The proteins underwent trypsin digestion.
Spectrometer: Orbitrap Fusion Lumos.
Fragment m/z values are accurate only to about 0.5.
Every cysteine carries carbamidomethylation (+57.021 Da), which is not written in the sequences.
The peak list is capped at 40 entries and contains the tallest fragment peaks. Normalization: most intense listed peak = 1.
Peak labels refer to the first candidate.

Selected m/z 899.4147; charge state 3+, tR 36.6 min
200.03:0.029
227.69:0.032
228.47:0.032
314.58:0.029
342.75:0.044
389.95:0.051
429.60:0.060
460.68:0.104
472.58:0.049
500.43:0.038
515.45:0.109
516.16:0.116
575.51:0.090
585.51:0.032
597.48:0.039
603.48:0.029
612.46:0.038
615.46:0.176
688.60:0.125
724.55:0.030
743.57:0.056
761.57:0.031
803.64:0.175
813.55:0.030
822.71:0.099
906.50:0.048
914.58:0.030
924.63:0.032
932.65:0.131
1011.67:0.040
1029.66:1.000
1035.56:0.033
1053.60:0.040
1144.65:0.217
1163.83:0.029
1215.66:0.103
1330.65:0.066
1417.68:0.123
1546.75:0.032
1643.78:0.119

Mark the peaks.
ion	m/z
y4	460.68
y5	575.51
y6	688.60
y7	803.64
y8	932.65
y9	1029.66
y9²⁺	515.45
y10	1144.65
y11	1215.66
y12	1330.65
y13	1417.68
y14	1546.75
y15	1643.78
y15²⁺	822.71
b6	603.48
b8	761.57
b9	924.63
b10	1053.60
y8-H2O	914.58
y9-H2O	1011.67
y15-H2O²⁺	813.55
b6-H2O	585.51
b8-H2O	743.57
b9-H2O	906.50
b10-H2O	1035.56

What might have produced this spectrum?
TAVSMLSAYEPESDADPEDLDATLR
Estimated confidence: 99%
Alternatives: -